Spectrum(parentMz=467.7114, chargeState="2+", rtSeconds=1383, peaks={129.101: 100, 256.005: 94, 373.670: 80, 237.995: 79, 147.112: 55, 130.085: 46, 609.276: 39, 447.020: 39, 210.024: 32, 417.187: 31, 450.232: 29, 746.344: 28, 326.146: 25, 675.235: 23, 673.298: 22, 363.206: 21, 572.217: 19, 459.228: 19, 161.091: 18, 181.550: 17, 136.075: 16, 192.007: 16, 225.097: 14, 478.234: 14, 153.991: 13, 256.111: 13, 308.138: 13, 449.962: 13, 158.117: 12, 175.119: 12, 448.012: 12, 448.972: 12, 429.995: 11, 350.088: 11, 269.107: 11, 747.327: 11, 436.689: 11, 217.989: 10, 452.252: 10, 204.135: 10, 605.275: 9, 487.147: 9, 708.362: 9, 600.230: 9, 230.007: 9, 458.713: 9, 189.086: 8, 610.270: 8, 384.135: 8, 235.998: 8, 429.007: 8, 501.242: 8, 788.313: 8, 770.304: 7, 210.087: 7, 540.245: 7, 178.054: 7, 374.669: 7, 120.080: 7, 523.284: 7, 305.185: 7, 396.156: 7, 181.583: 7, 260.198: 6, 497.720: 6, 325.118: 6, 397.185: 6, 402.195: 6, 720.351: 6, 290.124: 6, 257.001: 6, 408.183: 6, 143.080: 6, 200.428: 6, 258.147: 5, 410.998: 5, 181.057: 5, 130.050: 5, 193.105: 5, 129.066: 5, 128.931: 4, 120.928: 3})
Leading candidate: TSHMDCIK
Estimated confidence: 0.99
Other contenders: none found
Modified residues: none | Molecular formula: C37H63N11O13S2 | Theoretical neutral mass: 933.4048 Da | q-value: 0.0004 | Measured neutral mass: 933.408 Da | Order taken from the database: none
Matched peaks: y1-H2O 129.101, y1-NH3 130.085, y1 147.112, a2 161.091, b2 189.086, y2 260.198, b3-H2O 308.138, b3 326.146, y3 363.206, y6^2+ 373.670, HMD internal 384.135, y7-H2O^2+ 408.183, y7^2+ 417.187, precursor-H2O^2+ 458.713, y4 478.234, HMDC internal 487.147, b5 572.217, y5 609.276, b6 675.235, y6 746.344, b7-H2O 770.304, b7 788.313

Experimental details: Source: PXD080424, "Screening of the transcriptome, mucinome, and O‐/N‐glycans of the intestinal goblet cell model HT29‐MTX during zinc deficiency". Taxonomy: Homo sapiens. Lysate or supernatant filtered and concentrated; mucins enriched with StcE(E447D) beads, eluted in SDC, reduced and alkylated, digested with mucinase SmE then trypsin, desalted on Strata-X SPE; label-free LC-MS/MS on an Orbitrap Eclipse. Digestion was done with trypsin. Fragmentation: HCD; instrument: Orbitrap Eclipse.